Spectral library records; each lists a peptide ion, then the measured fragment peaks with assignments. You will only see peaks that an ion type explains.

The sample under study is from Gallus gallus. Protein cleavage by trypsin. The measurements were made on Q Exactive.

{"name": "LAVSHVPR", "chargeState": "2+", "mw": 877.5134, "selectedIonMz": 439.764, "mz": [110.071, 157.132, 171.113, 175.119, 225.100, 237.136, 254.653, 272.172, 289.163, 298.169, 306.157, 324.167, 347.703, 371.239, 383.223, 508.299, 595.332, 694.400, 765.438], "intensity": [24, 44, 8, 29, 19, 5, 40, 37, 6, 52, 4, 21, 23, 27, 26, 33, 100, 56, 29], "ann": ["imm H", "a2", "int(AV)", "y1", "int(SH)", "int(HV)", "y4 2+", "y2", "y5-H2O 2+", "y5 2+", "int(VSH-H2O)", "int(VSH)", "y6 2+", "y3", "y7 2+", "y4", "y5", "y6", "y7"]}
Reliability: 0.99

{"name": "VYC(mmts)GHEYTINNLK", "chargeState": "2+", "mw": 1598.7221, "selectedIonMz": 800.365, "mz": [110.072, 129.101, 130.085, 136.076, 147.114, 187.144, 215.139, 229.092, 235.144, 260.196, 263.139, 344.085, 473.127, 488.282, 566.292, 578.221, 594.804, 601.367, 606.214, 669.301, 735.255, 750.830, 791.857, 865.477, 981.360, 994.520, 999.362, 1094.443, 1112.448, 1188.597, 1226.494, 1337.589, 1340.530], "intensity": [80, 98, 53, 100, 99, 45, 30, 17, 92, 33, 55, 22, 28, 34, 52, 36, 30, 27, 26, 47, 40, 51, 22, 49, 32, 57, 29, 21, 24, 21, 26, 33, 28], "ann": ["imm H", "y1-H2O", "y1-NH3", "imm Y", "y1", "int(TI-CO)", "int(TI)", "int(NN)", "a2", "y2", "b2", "int(C(mmts)GH)", "int(C(mmts)GHE)", "y4", "y9 2+", "a5", "y10 2+", "y5", "b5", "y11 2+", "b6", "y12 2+", "precursor-NH3 2+", "y7", "b8-H2O", "y8", "b8", "b9-H2O", "b9", "y10", "b10", "y11", "b11"]}
Reliability: 0.99

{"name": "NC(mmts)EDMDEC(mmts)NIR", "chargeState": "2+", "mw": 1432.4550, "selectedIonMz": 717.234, "mz": [102.056, 104.053, 175.116, 236.052, 279.047, 288.204, 393.085, 402.245, 491.088, 508.116, 551.245, 662.274, 680.285, 795.314, 926.352, 1041.379, 1152.404, 1170.418], "intensity": [29, 10, 74, 61, 6, 15, 24, 9, 5, 9, 27, 11, 64, 78, 65, 100, 17, 63], "ann": ["imm E", "imm M", "y1", "a2", "int(C(mmts)E)", "y2", "b3", "y3", "b4-NH3", "b4", "y4", "y5-H2O", "y5", "y6", "y7", "y8", "y9-H2O", "y9"]}
Reliability: 0.99

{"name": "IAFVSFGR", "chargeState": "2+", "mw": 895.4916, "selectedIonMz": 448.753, "mz": [120.081, 157.133, 175.119, 185.129, 207.113, 215.116, 235.108, 247.144, 316.166, 332.196, 334.176, 379.210, 466.241, 565.310, 712.378, 783.414], "intensity": [88, 100, 18, 49, 8, 14, 4, 6, 4, 5, 3, 8, 65, 46, 82, 50], "ann": ["imm F", "a2", "y1", "b2", "int(SF-CO)", "y2-NH3", "int(SF)", "int(FV)", "int(FVS-H2O)", "b3", "int(FVS)", "y3", "y4", "y5", "y6", "y7"]}
Reliability: 0.99

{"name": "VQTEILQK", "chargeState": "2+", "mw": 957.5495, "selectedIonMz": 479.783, "mz": [102.055, 147.112, 228.134, 258.146, 275.171, 388.255, 421.243, 501.339, 842.467], "intensity": [41, 100, 75, 79, 72, 82, 47, 41, 54], "ann": ["imm E", "y1", "b2", "y2-NH3", "y2", "y3", "y7-H2O 2+", "y4", "y7-NH3"]}
Reliability: 0.99